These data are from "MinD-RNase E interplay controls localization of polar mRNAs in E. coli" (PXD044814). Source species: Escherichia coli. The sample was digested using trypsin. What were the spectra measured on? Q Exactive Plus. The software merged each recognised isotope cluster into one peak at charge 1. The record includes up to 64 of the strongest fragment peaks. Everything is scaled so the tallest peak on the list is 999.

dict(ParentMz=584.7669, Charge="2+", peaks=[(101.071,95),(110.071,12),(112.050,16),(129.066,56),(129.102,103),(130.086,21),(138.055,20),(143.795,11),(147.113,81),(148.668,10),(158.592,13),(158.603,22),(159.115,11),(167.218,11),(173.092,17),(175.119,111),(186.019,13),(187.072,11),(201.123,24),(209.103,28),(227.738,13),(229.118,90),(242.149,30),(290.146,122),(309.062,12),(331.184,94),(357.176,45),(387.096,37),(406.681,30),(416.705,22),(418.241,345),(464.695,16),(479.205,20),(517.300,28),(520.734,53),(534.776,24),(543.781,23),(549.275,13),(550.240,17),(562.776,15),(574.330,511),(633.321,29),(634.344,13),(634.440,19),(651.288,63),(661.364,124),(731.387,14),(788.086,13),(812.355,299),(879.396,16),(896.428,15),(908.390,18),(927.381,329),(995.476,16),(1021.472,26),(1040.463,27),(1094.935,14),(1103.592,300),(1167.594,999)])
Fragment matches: 175.119: y1+ +R | 290.146: y2+ +D | 418.241: y3+ +K | 574.330: y5+ +GV | 661.364: y6+ +S | 331.184: y6++ | 812.355: y7+ +C[+47.9847] | 406.681: y7++ | 927.381: y8+ +D | 1040.463: y9+ +L | 520.734: y9++ | 129.066: b2+ +GA | 242.149: b3+ +L | 357.176: b4+ +D | 879.396: b9+ | 101.071: a2+ | 201.123: int. LD-CO | 229.118: int. LD
Top candidate: GALDC[+47.9847]SGVKDR
Certainty: 0.90
Modified residues: trioxidation on C5; Error: +0.2 ppm; Organism: Escherichia coli; Precursor neutral mass: 1167.519 Da; Order taken from the database: G1-A2, G7-V8